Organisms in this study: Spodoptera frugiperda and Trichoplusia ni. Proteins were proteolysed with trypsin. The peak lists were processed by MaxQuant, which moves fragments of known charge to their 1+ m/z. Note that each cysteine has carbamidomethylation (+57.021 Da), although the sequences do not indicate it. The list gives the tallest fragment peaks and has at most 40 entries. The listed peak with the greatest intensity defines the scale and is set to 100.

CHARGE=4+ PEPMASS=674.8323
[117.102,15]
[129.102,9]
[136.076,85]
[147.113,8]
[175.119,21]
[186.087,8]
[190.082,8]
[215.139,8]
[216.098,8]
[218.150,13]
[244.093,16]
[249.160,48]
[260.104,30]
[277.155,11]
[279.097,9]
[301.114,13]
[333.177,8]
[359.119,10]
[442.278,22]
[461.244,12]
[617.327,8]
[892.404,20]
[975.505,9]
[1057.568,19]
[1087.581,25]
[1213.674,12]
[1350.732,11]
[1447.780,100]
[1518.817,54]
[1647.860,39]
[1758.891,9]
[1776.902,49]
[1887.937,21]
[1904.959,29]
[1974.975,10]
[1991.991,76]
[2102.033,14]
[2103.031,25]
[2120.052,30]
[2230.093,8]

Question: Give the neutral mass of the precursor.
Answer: 2695.300 Da [(m/z − 1.00728) × 4].

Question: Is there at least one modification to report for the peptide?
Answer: The answer is no.

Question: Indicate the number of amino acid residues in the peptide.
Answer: 23 residues long.

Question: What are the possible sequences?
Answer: IYDGQQSQEEAPHRPEFLEAPVR
Certainty: 99%
Lower-ranked matches: nothing close

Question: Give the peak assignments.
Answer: imm(Y) (136.076), y(1)+ (175.119), int GQ (186.087), int QS (216.098), a(2)+ (249.160), b(2)+ (277.155), int YD (279.097), int DGQ (301.114), y(4)+ (442.278), y(9)+ (1057.568), y(10)+ (1213.674), y(11)+ (1350.732), y(12)+ (1447.780), y(13)+ (1518.817), y(14)+ (1647.860), y(15)-H2O+ (1758.891), y(15)+ (1776.902), y(16)-NH3+ (1887.937), y(16)+ (1904.959), y(17)-NH3+ (1974.975), y(17)+ (1991.991), y(18)-H2O+ (2102.033), y(18)-NH3+ (2103.031), y(18)+ (2120.052), y(19)-H2O+ (2230.093)

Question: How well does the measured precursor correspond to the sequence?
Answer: Theoretical m/z = 674.8320, thus error = +0.4 ppm.

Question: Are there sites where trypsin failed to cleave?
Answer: The peptide contains none.

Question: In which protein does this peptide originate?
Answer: dihydropyrimidinase (SFRICE_006993, A0A2H1W4V5, Spodoptera frugiperda), residues 497 to 519.

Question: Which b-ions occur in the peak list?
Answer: b2.